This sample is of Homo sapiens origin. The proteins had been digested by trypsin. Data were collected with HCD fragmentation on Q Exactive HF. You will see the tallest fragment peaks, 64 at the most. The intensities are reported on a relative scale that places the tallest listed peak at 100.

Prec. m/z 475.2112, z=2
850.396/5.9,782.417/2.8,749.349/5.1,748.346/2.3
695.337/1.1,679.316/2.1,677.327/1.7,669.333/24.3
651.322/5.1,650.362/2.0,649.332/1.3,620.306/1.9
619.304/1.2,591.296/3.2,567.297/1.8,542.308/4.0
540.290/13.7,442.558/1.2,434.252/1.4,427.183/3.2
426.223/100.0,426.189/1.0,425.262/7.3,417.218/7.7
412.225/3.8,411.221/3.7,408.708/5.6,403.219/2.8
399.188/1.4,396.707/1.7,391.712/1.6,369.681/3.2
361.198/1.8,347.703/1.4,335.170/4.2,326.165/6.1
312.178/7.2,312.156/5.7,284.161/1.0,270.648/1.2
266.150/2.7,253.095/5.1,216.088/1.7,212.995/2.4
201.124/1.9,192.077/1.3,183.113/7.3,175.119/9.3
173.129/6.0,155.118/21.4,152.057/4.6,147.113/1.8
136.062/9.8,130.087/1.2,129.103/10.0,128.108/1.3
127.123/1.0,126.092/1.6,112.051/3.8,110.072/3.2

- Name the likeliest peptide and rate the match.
  S(+79.97)IEDLHR, 0.90 or S(+79.97)LEDIHR, 0.05
Leucine and isoleucine cannot be told apart here.

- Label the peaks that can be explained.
  110.072 imm H | 175.119 y1 | 183.113 b2-H3PO4 | 253.095 a2 | 270.648 y4 2+ | 312.156 b3-H3PO4 | 312.178 y2 | 326.165 y5-H2O 2+ | 335.170 y5 2+ | 391.712 y6 2+ | 425.262 y3 | 426.223 prec-H3PO4 2+ | 427.183 b4-H3PO4 | 540.290 y4 | 651.322 y5-H2O | 669.333 y5 | 677.327 b6-H3PO4 | 782.417 y6

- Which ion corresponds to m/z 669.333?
  Ion: y5. m/z: 669.333. Corresponds to the last 5 residues (EDLHR), charge 1+.

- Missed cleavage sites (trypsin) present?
  None were missed.

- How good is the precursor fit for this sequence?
  Compared with the calculated m/z (475.2106), the error amounts to +1.3 ppm.